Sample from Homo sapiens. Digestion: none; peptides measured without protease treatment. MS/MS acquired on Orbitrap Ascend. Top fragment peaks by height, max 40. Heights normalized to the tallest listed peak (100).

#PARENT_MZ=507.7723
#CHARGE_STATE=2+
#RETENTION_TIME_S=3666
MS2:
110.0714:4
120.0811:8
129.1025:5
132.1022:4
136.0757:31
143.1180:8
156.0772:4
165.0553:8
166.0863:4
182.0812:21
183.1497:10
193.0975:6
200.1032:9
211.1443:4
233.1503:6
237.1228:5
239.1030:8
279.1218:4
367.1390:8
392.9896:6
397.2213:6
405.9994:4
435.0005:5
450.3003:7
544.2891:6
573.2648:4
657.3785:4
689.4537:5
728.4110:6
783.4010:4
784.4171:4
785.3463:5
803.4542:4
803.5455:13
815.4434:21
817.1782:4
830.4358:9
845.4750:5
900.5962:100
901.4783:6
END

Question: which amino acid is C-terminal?
Histidine, written H.

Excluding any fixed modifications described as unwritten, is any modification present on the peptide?
No, none.

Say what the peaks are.
156.0772	y1
397.2213	y3
544.2891	y4
657.3785	y5
728.4110	y6
815.4434	y7
200.1032	b2
110.0714	imm(H)
120.0811	imm(F)

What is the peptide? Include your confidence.
- AQSALFLQH (99%)

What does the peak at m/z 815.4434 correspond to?
m/z: 815.4434 | Ion: y7 | Description: the last 7 residues (SALFLQH), charge 1+

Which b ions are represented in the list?
b2.